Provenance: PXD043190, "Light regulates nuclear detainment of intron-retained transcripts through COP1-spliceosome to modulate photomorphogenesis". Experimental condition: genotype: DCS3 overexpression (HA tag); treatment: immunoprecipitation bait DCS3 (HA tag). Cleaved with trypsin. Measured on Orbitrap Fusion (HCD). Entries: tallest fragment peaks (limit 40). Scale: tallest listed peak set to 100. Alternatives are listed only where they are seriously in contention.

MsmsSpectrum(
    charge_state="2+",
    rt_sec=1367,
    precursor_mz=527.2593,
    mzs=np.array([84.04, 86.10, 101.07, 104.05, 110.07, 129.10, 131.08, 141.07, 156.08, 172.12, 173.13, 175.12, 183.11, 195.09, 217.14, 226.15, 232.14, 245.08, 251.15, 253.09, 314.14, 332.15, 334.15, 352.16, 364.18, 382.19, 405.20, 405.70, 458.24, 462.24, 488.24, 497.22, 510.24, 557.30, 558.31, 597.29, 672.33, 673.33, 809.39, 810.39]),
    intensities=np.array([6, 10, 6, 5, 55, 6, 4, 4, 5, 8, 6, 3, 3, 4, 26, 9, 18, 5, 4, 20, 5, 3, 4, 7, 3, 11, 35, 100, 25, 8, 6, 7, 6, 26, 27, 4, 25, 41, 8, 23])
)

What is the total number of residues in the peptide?
Its length is 9 residues.

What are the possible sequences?
MIHDVPEGR, very high

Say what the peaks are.
84.04 imm. E-H2O | 86.10 imm. L/I | 104.05 imm. M | 110.07 imm. H | 175.12 y1+ | 217.14 a2+ | 232.14 y2+ | 251.15 internal-IH | 253.09 internal-HD | 352.16 internal-HDV | 364.18 b3-H2O+ | 382.19 b3+ | 405.20 y7++ | 458.24 y4+ | 497.22 b4+ | 557.30 y5+ | 672.33 y6+ | 809.39 y7+

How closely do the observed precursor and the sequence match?
Calculated m/z 527.2609 implies an error of -3.1 ppm.

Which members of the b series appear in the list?
b3 and b4.

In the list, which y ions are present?
y1, y2, y4, y5, y6 and y7.